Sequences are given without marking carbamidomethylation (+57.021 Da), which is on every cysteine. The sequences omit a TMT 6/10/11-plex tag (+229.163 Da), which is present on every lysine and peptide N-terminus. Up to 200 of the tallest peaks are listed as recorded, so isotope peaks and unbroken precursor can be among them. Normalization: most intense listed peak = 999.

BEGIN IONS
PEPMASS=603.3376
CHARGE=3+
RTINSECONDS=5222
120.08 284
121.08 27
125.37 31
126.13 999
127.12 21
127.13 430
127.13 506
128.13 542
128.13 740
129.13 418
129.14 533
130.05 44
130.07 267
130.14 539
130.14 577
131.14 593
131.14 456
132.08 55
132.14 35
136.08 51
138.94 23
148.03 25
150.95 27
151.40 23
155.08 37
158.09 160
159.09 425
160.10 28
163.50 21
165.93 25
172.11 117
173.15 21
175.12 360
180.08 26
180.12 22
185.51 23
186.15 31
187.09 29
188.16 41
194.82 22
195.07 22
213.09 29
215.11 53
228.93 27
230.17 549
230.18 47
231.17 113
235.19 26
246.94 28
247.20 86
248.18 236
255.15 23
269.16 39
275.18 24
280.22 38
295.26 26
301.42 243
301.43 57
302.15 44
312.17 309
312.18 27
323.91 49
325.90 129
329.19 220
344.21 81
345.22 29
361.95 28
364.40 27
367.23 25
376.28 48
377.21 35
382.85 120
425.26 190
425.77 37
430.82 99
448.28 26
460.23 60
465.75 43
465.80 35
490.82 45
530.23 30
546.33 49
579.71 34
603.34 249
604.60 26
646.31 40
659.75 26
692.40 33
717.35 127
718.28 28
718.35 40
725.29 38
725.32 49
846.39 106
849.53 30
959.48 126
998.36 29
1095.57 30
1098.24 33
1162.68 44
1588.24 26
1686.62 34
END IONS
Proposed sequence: KFDIEAWMPGR, probability 99%
Calculated mass: 1806.9857 Da | Error: +2.9 ppm | Explained intensity: 76% | Species: Mus musculus | Stretches of unproven order: K1-D3, P9-G10
Annotated peaks: {"120.08": "immonium F", "121.08": "immonium F M+1", "126.13": "reporter ion", "127.12": "reporter ion", "127.13": "reporter ion", "127.13": "reporter ion", "128.13": "reporter ion", "128.13": "reporter ion", "129.13": "reporter ion", "129.14": "reporter ion", "130.14": "reporter ion", "130.14": "reporter ion", "131.14": "reporter ion", "131.14": "reporter ion", "132.14": "reporter ion M+1", "155.08": "internal PG", "158.09": "y1-NH3", "159.09": "immonium W", "160.10": "immonium W M+1", "175.12": "y1", "215.11": "y2-NH3", "230.17": "cleaved tag", "231.17": "cleaved tag M+1", "312.17": "y3-NH3", "329.19": "y3", "425.26": "b3(2+)", "425.77": "b3(2+) M+1", "460.23": "y4", "546.33": "b5(2+)", "603.34": "precursor(3+)", "646.31": "y5", "717.35": "y6", "718.35": "y6 M+1", "846.39": "y7", "849.53": "b3", "959.48": "y8", "1162.68": "b6"}

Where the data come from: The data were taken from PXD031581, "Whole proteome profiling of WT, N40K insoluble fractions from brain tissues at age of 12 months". Sample from Mus musculus. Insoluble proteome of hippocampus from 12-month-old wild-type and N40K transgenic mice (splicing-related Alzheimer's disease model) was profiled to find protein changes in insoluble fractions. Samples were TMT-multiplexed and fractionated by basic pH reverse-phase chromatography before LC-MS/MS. Recorded for this sample: run type: fraction series; material: hippocampus; time: 12 months of age; extract: RIPA-insoluble fraction (8 M urea, 2% SDS); tmt mix: wild type and N40K transgenic; fraction: 33. Peptides were generated by digestion with trypsin. Fragmentation by HCD; spectra measured on Q Exactive HF.